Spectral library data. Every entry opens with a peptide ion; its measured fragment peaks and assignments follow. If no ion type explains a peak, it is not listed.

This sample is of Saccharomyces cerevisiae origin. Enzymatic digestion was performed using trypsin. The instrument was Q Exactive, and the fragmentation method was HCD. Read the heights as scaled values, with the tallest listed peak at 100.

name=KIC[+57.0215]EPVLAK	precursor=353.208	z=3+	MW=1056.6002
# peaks
74.061: 11 <y1^2+>
84.045: 36 <E-H2O immonium>
84.082: 45 <K-NH3 immonium>
86.097: 100 <L/I immonium>
102.056: 49 <E immonium>
129.103: 41 <y1-H2O>
130.087: 18 <y1-NH3>
147.113: 32 <y1>
218.150: 18 <y2>
331.235: 22 <y3>
402.218: 6 <b3>
430.302: 6 <y4>
513.255: 7 <b4-H2O>
527.355: 5 <y5>
531.260: 19 <b4>
Certainty: 99%

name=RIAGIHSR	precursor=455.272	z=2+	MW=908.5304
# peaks
86.097: 55 <L/I immonium>
110.072: 36 <H immonium>
112.087: 13 <R-NH3 immonium>
157.109: 16 <y1-H2O>
158.093: 9 <y1-NH3>
175.119: 59 <y1>
324.701: 8 <b6^2+>
368.218: 5 <b7^2+>
446.268: 20 <parent-H2O^2+>
446.761: 100 <parent-NH3^2+>
511.337: 6 <b5>
569.316: 4 <y5>
640.352: 13 <y6>
648.389: 5 <b6>
735.432: 6 <b7>
753.438: 12 <y7>
Certainty: 99%